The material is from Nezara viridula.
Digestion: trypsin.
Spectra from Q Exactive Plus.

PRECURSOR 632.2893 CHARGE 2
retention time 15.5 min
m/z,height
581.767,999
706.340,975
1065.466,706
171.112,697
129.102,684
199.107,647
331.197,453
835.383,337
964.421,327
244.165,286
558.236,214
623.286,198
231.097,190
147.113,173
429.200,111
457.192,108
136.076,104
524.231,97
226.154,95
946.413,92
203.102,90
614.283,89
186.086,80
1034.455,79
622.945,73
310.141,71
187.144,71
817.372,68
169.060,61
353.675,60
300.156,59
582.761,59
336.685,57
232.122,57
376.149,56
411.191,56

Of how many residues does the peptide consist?
11 residues.

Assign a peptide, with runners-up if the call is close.
TPTEEPYDSPK (prob. 99%)

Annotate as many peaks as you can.
147.113 (y1) | 244.165 (y2) | 331.197 (y3) | 706.340 (y6) | 353.675 (y6++) | 835.383 (y7) | 964.421 (y8) | 1065.466 (y9) | 581.767 (y10++) | 199.107 (b2) | 300.156 (b3) | 429.200 (b4) | 558.236 (b5) | 129.102 (y1-H2O) | 226.154 (y2-H2O) | 817.372 (y7-H2O) | 946.413 (y8-H2O) | 524.231 (y9-H2O++) | 411.191 (b4-H2O) | 171.112 (a2) | 623.286 (prec-H2O++) | 203.102 (int TE-CO) | 231.097 (int TE) | 376.149 (int PYD) | 457.192 (int PTEE) | 136.076 (imm. Y)

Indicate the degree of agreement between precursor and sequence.
The calculated m/z is 632.2906, so the error is -2.1 ppm.